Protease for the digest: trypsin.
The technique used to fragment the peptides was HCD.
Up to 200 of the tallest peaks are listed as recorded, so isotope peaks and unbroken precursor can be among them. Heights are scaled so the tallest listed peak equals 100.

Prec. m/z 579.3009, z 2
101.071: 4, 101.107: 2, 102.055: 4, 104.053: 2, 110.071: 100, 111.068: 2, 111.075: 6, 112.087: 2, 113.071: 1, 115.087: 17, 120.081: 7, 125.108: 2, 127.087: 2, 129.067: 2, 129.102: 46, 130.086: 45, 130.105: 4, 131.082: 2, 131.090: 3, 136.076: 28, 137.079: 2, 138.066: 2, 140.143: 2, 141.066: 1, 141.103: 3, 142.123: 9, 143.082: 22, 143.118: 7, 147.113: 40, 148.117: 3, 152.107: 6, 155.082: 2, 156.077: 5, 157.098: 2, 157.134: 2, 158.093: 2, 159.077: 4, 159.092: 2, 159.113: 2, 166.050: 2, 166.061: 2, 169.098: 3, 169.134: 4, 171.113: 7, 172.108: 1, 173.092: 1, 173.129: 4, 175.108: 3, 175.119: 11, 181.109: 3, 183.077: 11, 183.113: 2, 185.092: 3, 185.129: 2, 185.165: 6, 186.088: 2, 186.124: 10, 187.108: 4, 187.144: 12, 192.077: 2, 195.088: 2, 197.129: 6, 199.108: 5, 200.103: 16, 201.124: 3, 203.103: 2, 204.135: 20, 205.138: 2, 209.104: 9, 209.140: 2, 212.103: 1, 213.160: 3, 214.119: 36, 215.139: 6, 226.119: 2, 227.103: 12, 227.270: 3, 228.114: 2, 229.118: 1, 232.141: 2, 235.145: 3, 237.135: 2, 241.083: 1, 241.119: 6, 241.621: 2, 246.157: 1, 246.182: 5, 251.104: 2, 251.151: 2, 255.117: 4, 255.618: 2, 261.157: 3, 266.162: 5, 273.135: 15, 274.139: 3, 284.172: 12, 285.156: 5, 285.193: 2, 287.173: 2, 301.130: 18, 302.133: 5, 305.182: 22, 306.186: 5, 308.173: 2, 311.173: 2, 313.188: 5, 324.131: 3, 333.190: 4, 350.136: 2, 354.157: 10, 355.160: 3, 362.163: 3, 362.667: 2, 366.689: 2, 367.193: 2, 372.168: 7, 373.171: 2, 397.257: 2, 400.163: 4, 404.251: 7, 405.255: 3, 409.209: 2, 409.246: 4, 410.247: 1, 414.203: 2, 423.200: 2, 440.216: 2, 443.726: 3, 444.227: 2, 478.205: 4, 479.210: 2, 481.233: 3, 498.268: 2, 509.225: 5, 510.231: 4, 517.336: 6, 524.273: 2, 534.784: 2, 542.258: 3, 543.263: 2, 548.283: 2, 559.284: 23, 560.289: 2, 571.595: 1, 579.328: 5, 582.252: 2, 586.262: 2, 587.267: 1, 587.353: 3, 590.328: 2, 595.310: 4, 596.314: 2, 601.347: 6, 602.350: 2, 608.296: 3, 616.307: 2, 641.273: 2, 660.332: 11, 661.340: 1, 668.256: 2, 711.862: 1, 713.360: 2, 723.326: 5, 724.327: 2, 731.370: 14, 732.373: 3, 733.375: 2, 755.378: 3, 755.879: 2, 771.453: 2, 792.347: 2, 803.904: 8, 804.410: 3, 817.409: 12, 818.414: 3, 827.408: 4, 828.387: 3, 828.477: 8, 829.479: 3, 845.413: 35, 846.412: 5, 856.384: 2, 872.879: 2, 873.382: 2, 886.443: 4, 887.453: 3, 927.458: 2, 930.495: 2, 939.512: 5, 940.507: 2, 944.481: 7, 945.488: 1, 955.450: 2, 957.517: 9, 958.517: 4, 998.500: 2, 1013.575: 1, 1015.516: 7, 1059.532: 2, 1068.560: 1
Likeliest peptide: (+43.01)-VAVNATPESAR (85%)
Mods: carbamylation on the N-terminus
Intensity explained: 22%
Backbone bonds with an ion: 9 of 10
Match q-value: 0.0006
Neutral mass: 1156.587 Da
Peak labels: 175.119 (y1); 246.157 (y2); 333.190 (y3); 559.284 (y5); 660.332 (y6); 731.370 (y7); 845.413 (y8); 944.481 (y9); 1015.516 (y10); 143.082 (b1); 214.119 (b2); 313.188 (b3); 498.268 (b5); 158.093 (y1-NH3); 542.258 (y5-NH3); 713.360 (y7-H2O); 827.408 (y8-H2O); 828.387 (y8-NH3); 414.203 (y8-H2O^2); 927.458 (y9-NH3); 998.500 (y10-NH3); 115.087 (a1); 186.124 (a2); 285.193 (a3); 285.156 (internal AVN); 102.055 (imm E); 112.087 (imm R-NH3); 543.263 (y5-NH3+i); 560.289 (y5+i); 661.340 (y6+i); 732.373 (y7+i); 733.375 (y7+2i); 846.412 (y8+i); 945.488 (y9+i)